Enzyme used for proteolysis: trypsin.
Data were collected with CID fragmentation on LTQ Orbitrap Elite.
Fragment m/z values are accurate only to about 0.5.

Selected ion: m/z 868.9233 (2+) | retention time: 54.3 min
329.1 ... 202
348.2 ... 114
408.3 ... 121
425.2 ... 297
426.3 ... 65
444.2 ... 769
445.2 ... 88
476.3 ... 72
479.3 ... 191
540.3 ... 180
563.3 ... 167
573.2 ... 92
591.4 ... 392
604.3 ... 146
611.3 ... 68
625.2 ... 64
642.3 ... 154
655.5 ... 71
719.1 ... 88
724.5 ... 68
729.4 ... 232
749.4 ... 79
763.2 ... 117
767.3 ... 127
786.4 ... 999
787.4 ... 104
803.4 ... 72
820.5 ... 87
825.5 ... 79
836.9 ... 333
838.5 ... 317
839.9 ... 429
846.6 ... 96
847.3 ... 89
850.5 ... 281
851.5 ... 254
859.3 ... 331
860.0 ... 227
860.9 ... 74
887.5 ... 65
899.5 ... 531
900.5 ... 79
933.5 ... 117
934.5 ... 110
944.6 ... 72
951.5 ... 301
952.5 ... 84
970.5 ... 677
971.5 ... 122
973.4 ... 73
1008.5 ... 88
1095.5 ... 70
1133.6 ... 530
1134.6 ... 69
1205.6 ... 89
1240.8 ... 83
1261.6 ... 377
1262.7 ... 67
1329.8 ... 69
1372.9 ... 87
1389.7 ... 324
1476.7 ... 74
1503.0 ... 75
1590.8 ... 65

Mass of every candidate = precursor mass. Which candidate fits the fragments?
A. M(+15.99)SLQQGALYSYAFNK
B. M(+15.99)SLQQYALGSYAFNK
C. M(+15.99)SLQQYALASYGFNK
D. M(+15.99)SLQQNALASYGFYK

B fits best. Matched b and y ion counts: 16 for A, 22 for B, 17 for C and 9 for D.

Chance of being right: 99%
Identified fragments: b3 (348.2) | y3 (408.3) | b4 (476.3) | y4 (479.3) | b5 (604.3) | y5-NH3 (625.2) | y5 (642.3) | y6 (729.4) | b6-H2O (749.4) | b6 (767.3) | y7 (786.4) | y7 13C (787.4) | b7 (838.5) | prec-H2O(2+) (860.0) | y8 (899.5) | y8 13C (900.5) | b8-H2O (933.5) | b8 (951.5) | y9 (970.5) | y9 13C (971.5) | b9 (1008.5) | b10 (1095.5) | y10 (1133.6) | y10 13C (1134.6) | y11 (1261.6) | y11 13C (1262.7) | b12 (1329.8) | y12 (1389.7) | b13 (1476.7) | b14 (1590.8)